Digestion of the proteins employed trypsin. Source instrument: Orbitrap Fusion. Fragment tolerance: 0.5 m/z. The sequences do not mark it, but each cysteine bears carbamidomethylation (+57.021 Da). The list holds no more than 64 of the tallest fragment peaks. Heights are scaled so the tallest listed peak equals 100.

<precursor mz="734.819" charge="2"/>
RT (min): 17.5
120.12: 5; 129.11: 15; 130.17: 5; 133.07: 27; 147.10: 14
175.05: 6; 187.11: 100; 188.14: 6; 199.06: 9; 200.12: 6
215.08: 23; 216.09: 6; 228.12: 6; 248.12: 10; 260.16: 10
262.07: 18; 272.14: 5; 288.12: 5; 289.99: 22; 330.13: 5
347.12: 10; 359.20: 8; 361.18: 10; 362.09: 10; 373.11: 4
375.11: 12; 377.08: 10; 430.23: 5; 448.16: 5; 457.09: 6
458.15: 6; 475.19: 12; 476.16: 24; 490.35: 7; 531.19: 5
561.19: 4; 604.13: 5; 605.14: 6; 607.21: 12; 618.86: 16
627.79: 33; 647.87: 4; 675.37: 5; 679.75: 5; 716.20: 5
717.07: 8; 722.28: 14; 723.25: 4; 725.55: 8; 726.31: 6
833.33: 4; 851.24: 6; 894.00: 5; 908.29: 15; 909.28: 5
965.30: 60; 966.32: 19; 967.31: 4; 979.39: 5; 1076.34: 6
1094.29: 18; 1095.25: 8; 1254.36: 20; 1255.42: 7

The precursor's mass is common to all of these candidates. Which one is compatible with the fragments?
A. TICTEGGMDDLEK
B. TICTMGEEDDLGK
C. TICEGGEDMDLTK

Option C. Per candidate, the matched b and y ions number 10 for A, 8 for B and 16 for C.

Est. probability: 0.99
Peaks accounted for: 129.11 -> y1-H2O; 147.10 -> y1; 187.11 -> a2; 215.08 -> b2; 248.12 -> y2; 347.12 -> a3; 361.18 -> y3; 375.11 -> b3; 458.15 -> y4-H2O; 476.16 -> y4; 561.19 -> b5; 607.21 -> y5; 618.86 -> y11-H2O 2+; 627.79 -> y11 2+; 722.28 -> y6; 723.25 -> y6 M+1; 725.55 -> parent-H2O 2+; 833.33 -> y7-H2O; 851.24 -> y7; 908.29 -> y8; 909.28 -> y8 M+1; 965.30 -> y9; 966.32 -> y9 M+1; 1076.34 -> y10-H2O; 1094.29 -> y10; 1095.25 -> y10 M+1; 1254.36 -> y11; 1255.42 -> y11 M+1